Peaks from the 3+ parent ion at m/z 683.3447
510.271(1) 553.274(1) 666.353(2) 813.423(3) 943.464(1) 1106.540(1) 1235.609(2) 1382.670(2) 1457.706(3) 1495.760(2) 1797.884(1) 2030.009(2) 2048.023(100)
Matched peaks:
ion	m/z
y4	553.274
y5 +L	666.353
y6 +F	813.423
y11	1457.706
y14 +KPD	1797.884
b8^2	510.271
b10 +SE	1235.609
b11 +F	1382.670
b12 +L	1495.760
p	2048.023
Ranked matches:
1) IHKPDPW[Dioxidation]LSEFLSQYR	0.40
Observed mass: 2047.012 Da

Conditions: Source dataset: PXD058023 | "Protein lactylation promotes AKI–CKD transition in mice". Taxon: Mus musculus. The sample: material: kidney. Protease for the digest: trypsin. Measurements were performed with timsTOF Pro as the instrument. Fragment m/z values are singly charged equivalents where a charge could be assigned, and as recorded otherwise.